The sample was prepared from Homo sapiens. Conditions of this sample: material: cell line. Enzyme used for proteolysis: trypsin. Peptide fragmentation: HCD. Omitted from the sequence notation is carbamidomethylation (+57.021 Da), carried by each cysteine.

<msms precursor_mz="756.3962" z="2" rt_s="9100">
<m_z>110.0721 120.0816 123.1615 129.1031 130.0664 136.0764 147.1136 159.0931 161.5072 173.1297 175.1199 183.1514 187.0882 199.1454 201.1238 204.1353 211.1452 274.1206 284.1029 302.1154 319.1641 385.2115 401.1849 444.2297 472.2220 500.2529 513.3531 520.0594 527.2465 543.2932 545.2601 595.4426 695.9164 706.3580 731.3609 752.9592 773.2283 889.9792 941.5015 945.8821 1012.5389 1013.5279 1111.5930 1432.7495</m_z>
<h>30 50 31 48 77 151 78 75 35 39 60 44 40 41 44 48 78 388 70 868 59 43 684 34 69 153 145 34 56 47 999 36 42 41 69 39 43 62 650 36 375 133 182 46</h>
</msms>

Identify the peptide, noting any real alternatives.
1) DWVVAPISVPEN[Deamidated]GK [near certain]

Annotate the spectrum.
y1-H2O at 129.10 | y1 at 147.11 | W immonium at 159.09 | int. IS-CO at 173.13 | int. PI-CO at 183.15 | int. VV at 199.15 | int. IS at 201.12 | y2 at 204.14 | int. PI at 211.15 | a2 at 274.12 | b2-H2O at 284.10 | b2 at 302.12 | y3 at 319.16 | b3 at 401.18 | b4 at 500.25 | y5-H2O at 527.25 | y5 at 545.26 | y7 at 731.36 | y9 at 941.50 | y10 at 1012.54

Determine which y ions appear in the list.
y1, y2, y3, y5, y7, y9 and y10.

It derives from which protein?
Cadherin-3 (CDH3, P22223), residues 108 to 121.